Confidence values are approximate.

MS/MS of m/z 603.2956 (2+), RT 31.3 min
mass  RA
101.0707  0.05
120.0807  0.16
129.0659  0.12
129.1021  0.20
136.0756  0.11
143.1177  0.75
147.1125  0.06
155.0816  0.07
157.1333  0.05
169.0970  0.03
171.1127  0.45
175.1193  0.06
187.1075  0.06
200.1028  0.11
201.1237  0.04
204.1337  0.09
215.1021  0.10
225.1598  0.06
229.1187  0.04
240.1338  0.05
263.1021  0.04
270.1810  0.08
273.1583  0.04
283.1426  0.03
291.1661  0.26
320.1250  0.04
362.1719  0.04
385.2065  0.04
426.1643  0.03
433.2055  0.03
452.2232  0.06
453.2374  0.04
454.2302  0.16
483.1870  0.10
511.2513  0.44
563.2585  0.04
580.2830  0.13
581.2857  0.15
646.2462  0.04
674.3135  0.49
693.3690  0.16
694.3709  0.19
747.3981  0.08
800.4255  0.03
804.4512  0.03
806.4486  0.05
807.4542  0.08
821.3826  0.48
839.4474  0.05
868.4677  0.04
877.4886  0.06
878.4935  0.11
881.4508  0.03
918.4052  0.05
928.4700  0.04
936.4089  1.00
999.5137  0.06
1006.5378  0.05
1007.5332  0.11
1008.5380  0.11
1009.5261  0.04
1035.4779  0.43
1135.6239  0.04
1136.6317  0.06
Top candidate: GLVDFYGYSGK
P(correct): 75%
Other candidates: GIVDFYGYSGK 20%
The I/L forms fit the peaks equally well.
Peak annotations (best match): imm(F) 120.0807, y1-H2O 129.1021, imm(Y) 136.0756, a2 143.1177, y1 147.1125, b2 171.1127, y2-NH3 187.1075, y2 204.1337, internal-VD 215.1021, internal-DF 263.1021, b3 270.1810, y3-H2O 273.1583, y3 291.1661, internal-VDF 362.1719, b4 385.2065, internal-DFY 426.1643, y4 454.2302, internal-DFYG 483.1870, y5 511.2513, y6 674.3135, y7 821.3826, y8-H2O 918.4052, y8 936.4089, y9 1035.4779
Probable co-eluting peptide: AGALDLEKEAILQNYR (3+), giving b2 129.0659, y1 175.1193, b3 200.1028, y3 452.2232, y4 580.2830, y5 693.3690, y6 806.4486, y7 877.4886, y8 1006.5378

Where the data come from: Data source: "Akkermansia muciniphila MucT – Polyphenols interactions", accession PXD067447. The sample analysed here came from Akkermansia muciniphila ATCC BAA-835. Sample conditions: strain: MucT (ATCC BAA-835); material: cells; medium: basal medium; treatment: vehicle control; time: 21 h. Proteolytic enzyme: trypsin. Acquisition: HCD on Orbitrap Exploris 480.